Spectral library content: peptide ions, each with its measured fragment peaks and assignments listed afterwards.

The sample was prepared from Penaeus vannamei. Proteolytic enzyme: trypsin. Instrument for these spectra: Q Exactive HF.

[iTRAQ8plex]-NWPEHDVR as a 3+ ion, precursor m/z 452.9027
764.46 250
761.49 373
752.37 333 (y6)
743.48 241
685.41 219
674.41 973
617.34 298
603.37 687
602.36 354
599.39 976
598.38 588
504.30 504
424.28 620
419.25 786 (b1)
376.24 217
305.21 575
304.22 189
274.19 676 (y2)
232.13 191
221.19 246
219.19 801
203.18 259
201.18 1000
175.12 516 (y1)
163.11 362
160.09 217
159.10 217
159.09 928 (W immonium)
158.08 183
153.11 314
149.12 182
147.11 574
145.10 576
143.10 454
141.09 552
139.09 195
133.06 820
130.07 200
129.07 179
110.07 302 (H immonium)
Match confidence: confident, 98%

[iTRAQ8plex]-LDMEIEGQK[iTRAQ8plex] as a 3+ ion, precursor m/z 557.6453
906.49 163 (b5)
793.40 1000 (b4)
765.43 269 (y4)
664.36 307 (b3)
636.39 382 (y3)
562.35 97 (y2-17)
533.32 598 (b2)
451.31 748 (y1)
418.29 296 (b1)
406.69 100
388.23 83
323.22 152
305.21 180 (tag ion)
253.08 105
243.13 85 (internal EI)
239.10 85
221.19 92
219.19 386
215.14 91 (internal EI-28)
203.18 83
201.18 362
186.09 86 (internal GQ)
175.12 189
169.06 93
163.11 112
163.10 84
160.09 135
159.10 86
158.08 121
157.10 88
156.08 105
153.11 82
145.10 211
143.10 137
141.09 94
136.08 152
129.07 79
110.07 520
104.05 172 (M immonium)
102.06 317 (E immonium)
Match confidence: confident, 99%

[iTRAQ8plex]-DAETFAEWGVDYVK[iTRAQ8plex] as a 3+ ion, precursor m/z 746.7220
1311.61 91 (b9)
1182.55 78
1068.51 639 (b7)
1040.52 56 (a7)
984.56 145 (y6)
939.47 292 (b6)
927.55 61 (y5)
897.46 46
868.43 247 (b5)
850.42 55 (b5-18)
840.44 53 (a5)
828.47 297 (y4)
721.36 196 (b4)
713.45 208 (y3)
703.35 141 (b4-18)
656.31 69
620.32 152 (b3)
596.31 51
550.38 381 (y2)
491.27 65 (b2)
470.24 92
458.20 83 (internal WGVD)
451.31 734 (y1)
425.71 127
420.24 164 (b1)
355.16 97
305.21 96 (tag ion)
272.12 52 (internal GVD)
244.11 90 (internal WG)
219.19 245
201.18 199
201.09 83 (internal AE)
159.09 1000 (W immonium)
157.10 50 (internal GV)
145.10 94
143.10 66
136.08 211 (Y immonium)
130.07 312
129.10 69 (internal GV-28)
102.06 62 (E immonium)
Match confidence: confident, 99%